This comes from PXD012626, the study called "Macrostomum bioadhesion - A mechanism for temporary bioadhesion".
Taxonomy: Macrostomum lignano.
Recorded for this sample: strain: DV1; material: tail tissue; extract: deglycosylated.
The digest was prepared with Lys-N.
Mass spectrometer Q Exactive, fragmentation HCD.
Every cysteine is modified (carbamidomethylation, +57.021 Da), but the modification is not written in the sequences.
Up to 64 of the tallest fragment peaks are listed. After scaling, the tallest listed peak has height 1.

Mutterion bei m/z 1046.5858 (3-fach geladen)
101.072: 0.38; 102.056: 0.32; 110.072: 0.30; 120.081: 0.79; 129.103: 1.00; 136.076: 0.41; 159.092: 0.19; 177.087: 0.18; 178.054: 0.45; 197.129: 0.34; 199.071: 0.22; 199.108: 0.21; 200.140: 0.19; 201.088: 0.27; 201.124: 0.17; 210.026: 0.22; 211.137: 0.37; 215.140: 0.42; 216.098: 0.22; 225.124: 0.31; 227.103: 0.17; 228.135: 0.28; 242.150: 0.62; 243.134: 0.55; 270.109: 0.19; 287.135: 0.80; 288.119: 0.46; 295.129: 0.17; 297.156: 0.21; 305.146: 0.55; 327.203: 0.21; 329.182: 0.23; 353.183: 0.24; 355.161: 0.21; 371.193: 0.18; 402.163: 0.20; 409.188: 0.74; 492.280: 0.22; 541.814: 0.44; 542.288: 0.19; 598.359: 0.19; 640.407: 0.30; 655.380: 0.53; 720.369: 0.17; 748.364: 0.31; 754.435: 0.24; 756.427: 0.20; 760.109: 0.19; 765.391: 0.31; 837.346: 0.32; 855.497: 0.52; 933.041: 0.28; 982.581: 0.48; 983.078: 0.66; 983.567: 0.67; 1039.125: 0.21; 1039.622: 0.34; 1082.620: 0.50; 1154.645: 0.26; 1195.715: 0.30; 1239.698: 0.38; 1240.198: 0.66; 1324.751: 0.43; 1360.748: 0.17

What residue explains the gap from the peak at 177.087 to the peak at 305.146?
The interval measures 128.059 and matches glutamine (Q), residue mass 128.059.

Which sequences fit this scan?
{"KGEQVITVQVIEPTKTLVLNSAEIEIQSA": 0.99}

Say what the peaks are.
177.087 -> y2; 305.146 -> y3; 542.288 -> b5; 655.380 -> b6; 756.427 -> b7; 855.497 -> b8; 983.567 -> b9; 492.280 -> b9++; 1082.620 -> b10; 541.814 -> b10++; 1195.715 -> b11; 598.359 -> b11++; 1324.751 -> b12; 933.041 -> b17++; 982.581 -> b18++; 1039.125 -> b19++; 1239.698 -> b23++; 1360.748 -> b25++; 287.135 -> y3-H2O; 288.119 -> y3-NH3; 297.156 -> b3-H2O; 327.203 -> int. VQV; 329.182 -> int. TVQ; 353.183 -> int. EIQ-H2O; 371.193 -> int. EIQ; 402.163 -> int. NSAE; 640.407 -> int. PTKTLV; 101.072 -> Imm-Q; 102.056 -> Imm-E; 983.078 -> b18++ iso1; 1039.622 -> b19++ iso1; 1240.198 -> b23++ iso1